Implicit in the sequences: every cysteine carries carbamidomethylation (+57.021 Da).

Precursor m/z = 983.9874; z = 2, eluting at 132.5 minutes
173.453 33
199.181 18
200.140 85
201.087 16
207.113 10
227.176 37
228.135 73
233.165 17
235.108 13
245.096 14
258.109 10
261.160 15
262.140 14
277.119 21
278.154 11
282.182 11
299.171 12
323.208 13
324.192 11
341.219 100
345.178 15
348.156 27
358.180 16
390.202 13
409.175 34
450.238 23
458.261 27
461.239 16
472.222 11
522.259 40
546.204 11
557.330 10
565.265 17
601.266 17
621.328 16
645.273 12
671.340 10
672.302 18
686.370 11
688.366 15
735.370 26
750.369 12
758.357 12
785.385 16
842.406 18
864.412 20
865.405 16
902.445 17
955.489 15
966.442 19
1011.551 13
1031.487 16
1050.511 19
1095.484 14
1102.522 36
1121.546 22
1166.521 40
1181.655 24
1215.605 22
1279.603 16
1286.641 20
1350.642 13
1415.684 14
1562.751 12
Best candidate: NLLFEAIAETDEVLM[Oxidation]DK (0.99)
Chemical formula: C86H139N19O31S
Calculated monoisotopic mass: 1965.9605 Da
Precursor mass error: -0.1 ppm
Intensity explained: 64%
Cleavages seen: 13 of 16
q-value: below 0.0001
Order not shown by the fragments: N1-L2, F4-E5, D16-K17
Ion assignments: {"200.140": "a2", "201.087": "internal-EA", "228.135": "b2", "233.165": "internal-LF-28", "261.160": "internal-LF", "262.140": "y2", "277.119": "internal-FE", "323.208": "b3-18", "324.192": "b3-17", "341.219": "b3", "345.178": "y3-64", "348.156": "internal-FEA", "390.202": "internal-LFE", "409.175": "y3", "458.261": "y4-64", "461.239": "internal-LFEA", "522.259": "y4", "557.330": "y5-64", "621.328": "y5", "671.340": "b6-17", "686.370": "y6-64", "688.366": "b6", "750.369": "y6", "865.405": "y7", "902.445": "y8-64", "966.442": "y8", "1031.487": "y9-64", "1095.484": "y9", "1102.522": "y10-64", "1166.521": "y10", "1215.605": "y11-64", "1279.603": "y11", "1286.641": "y12-64", "1350.642": "y12", "1415.684": "y13-64", "1562.751": "y14-64"}
Probably mixed in: ILIPM[Oxidation]INEAIGIYAEGIASVEGIDTAMK, 3+, precursor 983.52. Ions: b2 227.176, y2 278.154, y4 450.238, y5 565.265, y7 735.370, y8 864.412, b9 1011.551, y10 1050.511, y11 1121.546, b11 1181.655

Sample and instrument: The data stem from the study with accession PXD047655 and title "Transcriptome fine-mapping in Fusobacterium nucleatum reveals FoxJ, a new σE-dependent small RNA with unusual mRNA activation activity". Source species: Fusobacterium nucleatum subsp. nucleatum ATCC 23726. The sample: strain: ATCC 23726; material: cells; genome: NZ_CP028109.1. Digest: trypsin. The instrument was Orbitrap Fusion, and the fragmentation method was HCD.